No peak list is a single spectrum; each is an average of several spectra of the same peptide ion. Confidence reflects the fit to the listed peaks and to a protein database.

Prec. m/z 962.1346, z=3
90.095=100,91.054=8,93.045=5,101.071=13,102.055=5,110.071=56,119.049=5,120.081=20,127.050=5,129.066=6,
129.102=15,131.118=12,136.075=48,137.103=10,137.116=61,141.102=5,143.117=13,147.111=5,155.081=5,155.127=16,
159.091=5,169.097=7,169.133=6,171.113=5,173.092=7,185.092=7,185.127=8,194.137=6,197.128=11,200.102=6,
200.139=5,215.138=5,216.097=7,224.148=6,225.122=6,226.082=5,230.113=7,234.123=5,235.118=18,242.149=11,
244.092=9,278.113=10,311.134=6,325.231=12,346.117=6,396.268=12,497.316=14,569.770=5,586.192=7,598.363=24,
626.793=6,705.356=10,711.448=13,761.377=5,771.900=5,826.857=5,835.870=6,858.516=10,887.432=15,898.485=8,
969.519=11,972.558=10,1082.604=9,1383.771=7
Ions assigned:
m/z 129.102: y1-H2O
m/z 101.071: Imm-Q
m/z 242.149: b2
m/z 225.122: b2-NH3
m/z 224.148: b2-H2O
m/z 102.055: Imm-E
m/z 761.377: y7
m/z 200.139: y2-H2O
m/z 159.091: Imm-W
m/z 147.111: y1
Rank 1: LQQEC[+57.0215]NAVVWDPAKGAENISQAEQAK, 0.60; alternatively ENSLKRVINSFNSELM[+15.9949]GEMSNNNIK, 0.10

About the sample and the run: Sample origin: Escherichia coli. Fragmentation method: HCD.